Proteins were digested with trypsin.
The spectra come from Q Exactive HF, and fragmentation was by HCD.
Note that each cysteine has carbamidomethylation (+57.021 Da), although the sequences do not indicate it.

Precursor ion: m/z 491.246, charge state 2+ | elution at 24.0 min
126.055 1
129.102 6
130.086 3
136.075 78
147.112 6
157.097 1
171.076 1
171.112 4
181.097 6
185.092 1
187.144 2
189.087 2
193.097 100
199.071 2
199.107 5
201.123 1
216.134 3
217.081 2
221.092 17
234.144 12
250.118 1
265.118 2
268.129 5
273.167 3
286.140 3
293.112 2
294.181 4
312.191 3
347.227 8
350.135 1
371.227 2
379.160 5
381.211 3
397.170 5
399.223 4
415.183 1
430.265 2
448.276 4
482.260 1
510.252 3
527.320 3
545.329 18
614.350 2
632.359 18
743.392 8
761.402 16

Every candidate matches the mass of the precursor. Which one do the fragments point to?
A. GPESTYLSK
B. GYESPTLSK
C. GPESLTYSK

B. Tally of matched b and y ions: 3 for A, 10 for B and 2 for C.

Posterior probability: 99%
Identified fragments:
m/z 129.10: y1-H2O
m/z 130.09: y1-NH3
m/z 136.08: imm. Y
m/z 147.11: y1
m/z 157.10: SP-CO internal
m/z 171.11: PT-CO internal
m/z 181.10: PT-H2O internal
m/z 185.09: SP internal
m/z 189.09: ES-CO internal
m/z 193.10: a2
m/z 199.07: ES-H2O internal
m/z 199.11: PT internal
m/z 201.12: LS internal
m/z 216.13: y2-H2O
m/z 217.08: ES internal
m/z 221.09: b2
m/z 234.14: y2
m/z 265.12: YE-CO internal
m/z 268.13: SPT-H2O internal
m/z 273.17: y5++
m/z 286.14: SPT internal
m/z 293.11: YE internal
m/z 294.18: PTL-H2O internal
m/z 312.19: PTL internal
m/z 347.23: y3
m/z 350.14: b3
m/z 399.22: SPTL internal
m/z 415.18: ESPT internal
m/z 430.27: y4-H2O
m/z 448.28: y4
m/z 527.32: y5-H2O
m/z 545.33: y5
m/z 614.35: y6-H2O
m/z 632.36: y6
m/z 743.39: y7-H2O
m/z 761.40: y7